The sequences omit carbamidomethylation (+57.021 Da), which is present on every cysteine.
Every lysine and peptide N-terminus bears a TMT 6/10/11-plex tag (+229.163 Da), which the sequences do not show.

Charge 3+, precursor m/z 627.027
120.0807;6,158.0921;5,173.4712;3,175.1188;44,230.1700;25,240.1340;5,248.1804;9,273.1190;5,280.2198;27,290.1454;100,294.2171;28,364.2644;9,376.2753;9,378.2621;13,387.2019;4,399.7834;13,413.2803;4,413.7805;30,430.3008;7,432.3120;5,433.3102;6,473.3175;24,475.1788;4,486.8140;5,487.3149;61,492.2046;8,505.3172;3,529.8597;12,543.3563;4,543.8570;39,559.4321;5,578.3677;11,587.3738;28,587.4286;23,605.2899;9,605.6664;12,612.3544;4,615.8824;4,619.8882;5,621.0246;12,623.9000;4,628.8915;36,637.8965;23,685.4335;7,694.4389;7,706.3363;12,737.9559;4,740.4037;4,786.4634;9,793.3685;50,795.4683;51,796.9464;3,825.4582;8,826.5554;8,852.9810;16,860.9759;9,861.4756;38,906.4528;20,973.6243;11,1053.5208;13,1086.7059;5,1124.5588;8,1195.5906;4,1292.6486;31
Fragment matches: y1+ 175.1188, y2+ 290.1454, y4+ 492.2046, y5+ 605.2899, y6+ 706.3363, y7+ 793.3685, y8+ 906.4528, y9+ 1053.5208, y10+ 1124.5588, y11+ 1195.5906, y12+ 1292.6486, b1+ 587.4286, b1++ 294.2171, b3++ 378.2621, b4+ 826.5554, b4++ 413.7805, b5+ 973.6243, b5++ 487.3149, b6+ 1086.7059, b6++ 543.8570, b7++ 587.3738, b8++ 637.8965, b9++ 694.4389, b10++ 737.9559, b11++ 795.4683, b12++ 852.9810, y1-NH3+ 158.0921, y2-NH3+ 273.1190, y4-NH3+ 475.1788, b7-H2O++ 578.3677, b8-H2O++ 628.8915, b9-H2O++ 685.4335, b11-H2O++ 786.4634, a1+ 559.4321, prec-H2O+++ 621.0246, int PAA 240.1340, int PAAF 387.2019, imm(F) 120.0807, cleaved tag 230.1700
Assignment: KPAAFISTISDDR (prob. 99%)
Modifications: only the fixed ones; Calculated mass: 1878.0617 Da; Explained intensity: 77%; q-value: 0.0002; Observed mass: 1878.059 Da

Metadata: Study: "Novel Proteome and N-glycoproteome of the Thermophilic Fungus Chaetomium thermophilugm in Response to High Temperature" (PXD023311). The sample was sourced from Thermochaetoides thermophila. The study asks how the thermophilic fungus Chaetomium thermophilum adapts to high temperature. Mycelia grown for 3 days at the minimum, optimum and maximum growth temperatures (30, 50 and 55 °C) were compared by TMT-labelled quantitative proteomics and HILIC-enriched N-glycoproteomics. Experimental condition: strain: CGMCC 3.17990; material: mycelium; medium: CCM medium; time: 3 days growth; temperature: 30, 50 and 55 °C mixed in one TMT set; fraction: 15. Digestion protease: trypsin. Spectra were recorded on Q Exactive Plus using HCD fragmentation.